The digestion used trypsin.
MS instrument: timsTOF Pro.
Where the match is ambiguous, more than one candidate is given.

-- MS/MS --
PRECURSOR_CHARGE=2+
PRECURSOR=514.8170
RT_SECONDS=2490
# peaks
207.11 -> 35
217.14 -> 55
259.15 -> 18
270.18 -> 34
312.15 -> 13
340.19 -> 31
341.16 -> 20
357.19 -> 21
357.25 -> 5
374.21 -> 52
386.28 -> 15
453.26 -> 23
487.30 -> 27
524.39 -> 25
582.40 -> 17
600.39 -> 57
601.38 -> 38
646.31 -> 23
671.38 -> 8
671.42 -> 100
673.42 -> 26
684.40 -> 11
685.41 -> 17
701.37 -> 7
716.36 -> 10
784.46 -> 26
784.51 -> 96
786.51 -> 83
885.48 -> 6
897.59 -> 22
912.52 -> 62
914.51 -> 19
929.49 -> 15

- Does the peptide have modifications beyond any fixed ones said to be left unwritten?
  No, none to report.

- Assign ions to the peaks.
  y_3+ +QAR 374.21, y_4+ +L 487.30, y_5+ +I 600.39, y_6+ +A 671.42, y_7+ +L 784.51, y_8+ +I 897.59, y_3-NH3+ 357.19, a_2+ 217.14

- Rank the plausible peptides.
    MILAILQAR [0.99]

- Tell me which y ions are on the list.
  y3, y4, y5, y6, y7 and y8.

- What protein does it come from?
  SpsF-related cytidylyltransferase (CCNA_02946, A0A0H3CBW8), residues 1 to 9.

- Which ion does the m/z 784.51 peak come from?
  The peak at m/z 784.51 is y_7+: the last 7 residues (LAILQAR), charge 1+.

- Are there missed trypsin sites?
  The peptide contains none.